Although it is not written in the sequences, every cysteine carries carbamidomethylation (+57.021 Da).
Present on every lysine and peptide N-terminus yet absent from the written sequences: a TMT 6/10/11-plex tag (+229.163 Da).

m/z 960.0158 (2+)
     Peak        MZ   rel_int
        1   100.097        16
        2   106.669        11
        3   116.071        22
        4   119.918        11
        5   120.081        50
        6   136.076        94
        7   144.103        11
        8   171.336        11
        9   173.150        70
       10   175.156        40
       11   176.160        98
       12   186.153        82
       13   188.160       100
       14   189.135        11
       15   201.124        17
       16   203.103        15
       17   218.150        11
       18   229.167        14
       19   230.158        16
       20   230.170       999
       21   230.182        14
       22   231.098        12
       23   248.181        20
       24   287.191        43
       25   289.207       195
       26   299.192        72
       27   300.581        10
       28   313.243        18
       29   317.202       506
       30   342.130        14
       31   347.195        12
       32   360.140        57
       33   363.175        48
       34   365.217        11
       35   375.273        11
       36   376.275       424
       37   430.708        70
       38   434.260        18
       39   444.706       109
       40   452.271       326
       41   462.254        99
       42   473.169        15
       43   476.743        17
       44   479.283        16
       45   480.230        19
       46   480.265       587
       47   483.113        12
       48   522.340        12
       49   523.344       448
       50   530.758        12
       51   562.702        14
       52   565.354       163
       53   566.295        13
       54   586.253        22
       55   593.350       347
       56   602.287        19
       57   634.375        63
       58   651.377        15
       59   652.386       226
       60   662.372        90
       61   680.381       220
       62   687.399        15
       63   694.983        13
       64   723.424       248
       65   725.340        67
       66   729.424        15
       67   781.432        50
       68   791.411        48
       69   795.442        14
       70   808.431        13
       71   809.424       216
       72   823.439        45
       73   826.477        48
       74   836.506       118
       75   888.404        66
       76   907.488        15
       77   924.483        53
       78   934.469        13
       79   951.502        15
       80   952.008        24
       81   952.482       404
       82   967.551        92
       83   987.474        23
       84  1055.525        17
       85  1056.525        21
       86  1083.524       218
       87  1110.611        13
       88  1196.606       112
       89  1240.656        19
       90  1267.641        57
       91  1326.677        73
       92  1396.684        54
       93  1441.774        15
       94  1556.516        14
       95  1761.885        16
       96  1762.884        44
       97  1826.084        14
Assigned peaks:
120.081 → immonium F
136.076 → immonium Y
201.124 → int LS
230.170 → tag ion
289.207 → a1+
317.202 → b1+
342.130 → int SEE[Methyl]-H2O
360.140 → int SEE[Methyl]
376.275 → y1+
452.271 → a2+
462.254 → b2-H2O+
480.265 → b2+
523.344 → y2+
565.354 → a3+
593.350 → b3+
634.375 → y3-H2O+
652.386 → y3+
662.372 → b4-H2O+
680.381 → b4+
723.424 → y4+
781.432 → a5+
791.411 → b5-H2O+
809.424 → b5+
836.506 → y5+
924.483 → a6+
934.469 → b6-H2O+
951.502 → precursor-NH3++
952.008 → precursor-NH3++ 13C
952.482 → b6+
967.551 → y6+
1055.525 → a7+
1056.525 → a7+ 13C
1083.524 → b7+
1110.611 → y7+
1196.606 → b8+
1267.641 → b9+
1326.677 → y9+
1396.684 → b10+
Putative peptide: SYLSEE[Methyl]MIAEFK
Confidence: 90%
Modified residues: methylation on E6
Elemental formula: C82[13C]8H141N15[15N]2O26S
Calculated monoisotopic mass: 1918.0163 Da
Error: +0.4 ppm
Share of listed intensity explained: 80%
Protein match: Troponin C, skeletal muscle (Tnnc2, P20801)
Taxon: Mus musculus
Precursor neutral mass: 1918.017 Da

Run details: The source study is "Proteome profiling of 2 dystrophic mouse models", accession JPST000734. Taxonomy: Mus musculus. Experimental condition: strain: C57BL/6 background; material: tibialis anterior muscle; health: mixed: healthy and Duchenne muscular dystrophy models; multiplexed genotypes: wild type, mdx, mdx52 (3 mice each); fraction: IEF fraction 55. Peptides were generated by digestion with trypsin. Fragmentation: HCD; instrument: Q Exactive.